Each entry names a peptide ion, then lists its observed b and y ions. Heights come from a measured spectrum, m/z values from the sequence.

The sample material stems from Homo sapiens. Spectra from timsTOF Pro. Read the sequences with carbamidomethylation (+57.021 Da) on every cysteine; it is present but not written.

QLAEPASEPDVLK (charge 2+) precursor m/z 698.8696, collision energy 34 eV
442.230 38 b4
571.345 35 y5
610.320 60 b6
787.420 97 y7
955.509 43 y9
1084.552 45 y10
1137.542 47 b11
1155.589 100 y11

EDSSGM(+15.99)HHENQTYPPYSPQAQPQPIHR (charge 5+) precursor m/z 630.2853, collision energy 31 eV
261.661 98 y4++
312.178 42 y2
374.217 65 y6++
522.315 48 y4
586.320 74 y10++
634.733 70 b11++
685.257 9 b12++
747.426 44 y6
759.894 65 y13++
766.789 71 b13++
808.421 37 y14++
815.315 100 b14++
875.485 30 y7
945.373 60 b16++
946.522 68 y8
1532.571 22 b13

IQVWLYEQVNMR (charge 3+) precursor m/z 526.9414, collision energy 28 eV
324.168 79 y5++
341.218 100 b3
420.202 64 y3
519.271 97 y4
526.763 41 y8++
527.298 76 b4
640.382 92 b5
647.329 70 y5
776.372 37 y6
803.445 38 b6
932.488 68 b7
939.435 23 y7

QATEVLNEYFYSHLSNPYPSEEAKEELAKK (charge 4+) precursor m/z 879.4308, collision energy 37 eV
275.208 61 y2
301.151 75 b3
430.193 27 b4
459.329 44 y4
529.262 43 b5
588.372 47 y5
642.346 84 b6
679.862 58 y12++
717.414 31 y6
756.389 33 b7
809.920 85 y14++
845.509 54 y7
866.941 100 y15++
885.431 37 b8
916.546 41 y8
948.942 45 b16++
966.999 56 y17++
1045.589 33 y9
1234.111 34 y21++
1380.164 39 y23++

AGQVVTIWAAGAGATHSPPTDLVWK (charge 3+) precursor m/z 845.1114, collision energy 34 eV
257.124 52 b3
356.193 45 b4
455.261 81 b5
556.309 39 b6
590.311 50 y10++
669.393 26 b7
768.894 66 y15++
804.412 42 y16++
838.431 37 b18++
839.931 37 y17++
855.472 48 b8
932.971 42 y18++
955.525 27 y8
989.513 5 y19++
994.995 48 b21++
997.547 30 b10
1040.036 39 y20++
1042.557 100 y9
1089.571 33 y21++

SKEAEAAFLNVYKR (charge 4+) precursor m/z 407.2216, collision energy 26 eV
466.277 25 y3
545.257 49 b5
565.346 96 y4
679.389 100 y5
792.473 92 y6
939.541 50 y7

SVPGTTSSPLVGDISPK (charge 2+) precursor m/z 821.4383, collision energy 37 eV
244.166 57 y2
284.160 58 b3
331.198 91 y3
442.230 60 b5
444.282 39 y4
543.277 54 b6
559.309 41 y5
616.330 64 y6
630.309 54 b7
715.398 38 y7
717.341 42 b8
828.483 26 y8
925.535 100 y9
927.478 58 b10
1012.567 55 y10
1026.547 40 b11
1099.599 14 y11
1200.647 25 y12
1301.695 24 y13
1358.716 21 y14

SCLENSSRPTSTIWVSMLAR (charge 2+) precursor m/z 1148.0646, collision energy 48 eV
577.313 100 y5
676.381 61 y6
862.460 21 y7
934.405 74 b8
1361.725 39 y12